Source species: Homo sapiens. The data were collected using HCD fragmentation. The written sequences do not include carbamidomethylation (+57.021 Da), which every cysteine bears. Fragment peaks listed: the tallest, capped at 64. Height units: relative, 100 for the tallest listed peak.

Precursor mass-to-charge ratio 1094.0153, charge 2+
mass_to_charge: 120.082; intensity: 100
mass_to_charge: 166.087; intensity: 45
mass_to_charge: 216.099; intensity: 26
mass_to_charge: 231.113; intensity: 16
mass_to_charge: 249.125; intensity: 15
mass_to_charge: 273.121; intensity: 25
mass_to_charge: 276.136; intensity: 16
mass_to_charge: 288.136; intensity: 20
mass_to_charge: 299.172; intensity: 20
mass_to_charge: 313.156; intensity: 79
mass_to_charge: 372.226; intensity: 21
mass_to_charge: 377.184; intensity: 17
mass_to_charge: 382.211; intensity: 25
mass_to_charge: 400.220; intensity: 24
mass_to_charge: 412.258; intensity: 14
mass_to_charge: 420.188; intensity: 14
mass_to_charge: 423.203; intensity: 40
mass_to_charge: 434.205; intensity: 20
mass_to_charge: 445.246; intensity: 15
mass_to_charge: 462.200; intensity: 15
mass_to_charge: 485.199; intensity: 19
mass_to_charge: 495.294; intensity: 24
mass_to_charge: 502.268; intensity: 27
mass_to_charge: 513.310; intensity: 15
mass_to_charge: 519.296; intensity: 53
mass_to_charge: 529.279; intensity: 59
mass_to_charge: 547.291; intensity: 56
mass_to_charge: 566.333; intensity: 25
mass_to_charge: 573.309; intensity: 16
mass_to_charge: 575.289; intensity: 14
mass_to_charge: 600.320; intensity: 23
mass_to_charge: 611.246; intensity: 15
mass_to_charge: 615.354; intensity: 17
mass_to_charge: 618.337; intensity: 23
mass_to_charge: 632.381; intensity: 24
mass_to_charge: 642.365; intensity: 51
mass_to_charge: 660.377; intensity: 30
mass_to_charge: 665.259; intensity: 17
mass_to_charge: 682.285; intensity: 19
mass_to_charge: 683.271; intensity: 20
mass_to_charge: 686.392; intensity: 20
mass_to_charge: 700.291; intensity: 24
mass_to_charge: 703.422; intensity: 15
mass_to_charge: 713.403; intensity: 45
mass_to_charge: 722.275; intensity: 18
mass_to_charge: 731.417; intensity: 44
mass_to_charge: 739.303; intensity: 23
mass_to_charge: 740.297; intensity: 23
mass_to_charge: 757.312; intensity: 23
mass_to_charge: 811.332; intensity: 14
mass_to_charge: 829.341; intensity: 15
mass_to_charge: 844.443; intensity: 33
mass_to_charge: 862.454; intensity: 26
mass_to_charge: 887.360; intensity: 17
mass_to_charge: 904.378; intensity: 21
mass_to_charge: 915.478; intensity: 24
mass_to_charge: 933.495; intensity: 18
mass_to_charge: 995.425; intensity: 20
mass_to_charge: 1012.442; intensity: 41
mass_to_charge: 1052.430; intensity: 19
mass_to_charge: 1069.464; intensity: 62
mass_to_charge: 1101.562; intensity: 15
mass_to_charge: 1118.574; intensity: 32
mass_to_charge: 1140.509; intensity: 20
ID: FTGAGILAMANAGPDTNGSQFF [0.99]
Modified residues: none
Formula: C97H143N25O31S
Bonds covered: 13 of 21
Protein's organism: Homo sapiens
Order not fixed by the main ion series: F1-T2, G3-A4, P14-Q20
Annotated peaks: imm. F 120.082, y1 166.087, TN internal 216.099, b2-H2O 231.113, b2 249.125, TNG internal 273.121, QF internal 276.136, b3-H2O 288.136, GAGI internal 299.172, y2 313.156, b4 377.184, GSQF internal 420.188, y3-H2O 423.203, b5 434.205, PDTNG internal 485.199, a6 519.296, b6-H2O 529.279, b6 547.291, a7 632.381, b7-H2O 642.365, b7 660.377, y6-NH3 682.285, a8 703.422, b8-H2O 713.403, b8 731.417, b9-H2O 844.443, b9 862.454, b10-H2O 915.478, b10 933.495, y9-NH3 995.425, y9 1012.442, y10-NH3 1052.430, y10 1069.464, b12 1118.574, y11 1140.509